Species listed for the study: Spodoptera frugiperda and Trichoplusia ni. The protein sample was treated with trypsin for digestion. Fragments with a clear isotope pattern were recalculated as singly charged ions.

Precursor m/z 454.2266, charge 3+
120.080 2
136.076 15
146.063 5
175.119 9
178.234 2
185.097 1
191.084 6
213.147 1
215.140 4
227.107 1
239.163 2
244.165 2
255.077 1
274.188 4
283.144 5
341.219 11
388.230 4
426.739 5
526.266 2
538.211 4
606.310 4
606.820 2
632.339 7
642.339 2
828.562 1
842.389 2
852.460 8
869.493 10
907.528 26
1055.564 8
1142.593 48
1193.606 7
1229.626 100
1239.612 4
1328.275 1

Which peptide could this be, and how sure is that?
1. MSSGEPIRDNVR (99%)

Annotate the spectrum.
175.119: y1, 191.084: a2, 274.188: y2, 388.230: y3, 426.739: y7-NH3++, 606.310: y11-H2O++, 642.339: y5-NH3, 869.493: y7, 1055.564: y9, 1142.593: y10, 1229.626: y11

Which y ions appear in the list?
y1, y2, y3, y7, y9, y10 and y11.

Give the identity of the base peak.
The ion y11 accounts for m/z 1229.626: the last 11 residues (SSGEPIRDNVR), charge 1+.

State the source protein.
SFRICE_000082 (SFRICE_000082, A0A2H1X338, Spodoptera frugiperda), residues 1029 to 1040; the same sequence is also encoded elsewhere (other genes: 2).

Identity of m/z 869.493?
That's y7 at m/z 869.493, in other words the last 7 residues (PIRDNVR), charge 1+.